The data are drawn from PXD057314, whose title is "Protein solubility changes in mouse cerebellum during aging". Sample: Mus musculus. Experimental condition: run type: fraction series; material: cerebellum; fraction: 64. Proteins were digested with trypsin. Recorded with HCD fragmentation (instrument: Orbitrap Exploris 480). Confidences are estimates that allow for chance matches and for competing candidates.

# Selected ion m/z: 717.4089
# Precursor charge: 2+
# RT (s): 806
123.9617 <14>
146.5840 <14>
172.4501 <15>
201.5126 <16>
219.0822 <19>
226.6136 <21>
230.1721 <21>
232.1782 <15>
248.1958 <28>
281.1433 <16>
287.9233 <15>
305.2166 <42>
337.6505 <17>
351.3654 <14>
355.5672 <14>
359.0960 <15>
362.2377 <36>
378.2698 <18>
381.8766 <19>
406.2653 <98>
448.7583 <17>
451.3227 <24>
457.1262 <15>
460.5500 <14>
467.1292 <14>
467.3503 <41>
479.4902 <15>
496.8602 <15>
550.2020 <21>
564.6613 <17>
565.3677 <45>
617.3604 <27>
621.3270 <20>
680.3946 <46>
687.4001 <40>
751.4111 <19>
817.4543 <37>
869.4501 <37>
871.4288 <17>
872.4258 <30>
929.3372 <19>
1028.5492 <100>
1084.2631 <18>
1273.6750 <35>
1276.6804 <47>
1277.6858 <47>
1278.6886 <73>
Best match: (+304.21)-TPNHDGGK(+304.21)
Match confidence: 95%
PTMs: a TMTpro tag on the N-terminus and a TMTpro tag on K8; Precursor mass error: +7.9 ppm; Share of listed intensity explained: 36%; Protein match: Neural cell adhesion molecule 1 (Ncam1, P13595); Position in protein: 788-795; Neutral mass: 1432.803 Da; Order not fixed by the main ion series: P2-N3
Interpreted peaks: cleaved tag = 305.2166, a1 = 378.2698, b1 = 406.2653, y1 = 451.3227, y3 = 565.3677, b3 = 617.3604, y4 = 680.3946, y5 = 817.4543, b5 = 869.4501, y7 = 1028.5492